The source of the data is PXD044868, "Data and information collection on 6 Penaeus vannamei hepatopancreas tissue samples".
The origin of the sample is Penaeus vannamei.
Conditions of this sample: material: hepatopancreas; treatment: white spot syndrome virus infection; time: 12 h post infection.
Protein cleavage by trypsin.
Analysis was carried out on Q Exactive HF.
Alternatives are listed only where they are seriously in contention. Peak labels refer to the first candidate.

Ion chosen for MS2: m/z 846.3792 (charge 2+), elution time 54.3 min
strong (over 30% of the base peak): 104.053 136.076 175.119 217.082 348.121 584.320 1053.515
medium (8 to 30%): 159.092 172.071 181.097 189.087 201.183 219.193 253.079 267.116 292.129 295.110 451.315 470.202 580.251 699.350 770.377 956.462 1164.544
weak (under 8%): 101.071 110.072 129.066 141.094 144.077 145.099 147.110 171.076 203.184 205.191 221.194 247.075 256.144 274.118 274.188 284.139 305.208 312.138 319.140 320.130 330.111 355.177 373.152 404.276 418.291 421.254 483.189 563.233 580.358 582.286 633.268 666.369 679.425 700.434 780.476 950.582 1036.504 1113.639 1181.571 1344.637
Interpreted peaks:
175.119,y1
274.188,y2
421.254,y3
584.320,y4
699.350,y5
770.377,y6
956.462,y7
1053.515,y8
1181.571,y9
1344.637,y10
217.082,b2
348.121,b3
1164.544,y9-17
582.286,y9-18^2
330.111,b3-18
189.087,a2
320.130,a3
247.075,internal-DM
256.144,internal-PW-28
267.116,internal-MY-28
284.139,internal-PW
292.129,internal-YQ
295.110,internal-MY
355.177,internal-PWA
373.152,internal-WAD
470.202,internal-PWAD
633.268,internal-PWADY
101.071,imm(Q)
104.053,imm(M)
136.076,imm(Y)
159.092,imm(W)
Putative IDs:
#1 TDMYQPWADYFVR [0.99]
Mods: none; Calculated mass: 1690.7450 Da; Precursor mass error: -0.7 ppm; Cleavages seen: 11 of 12; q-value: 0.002; Observed mass: 1690.744 Da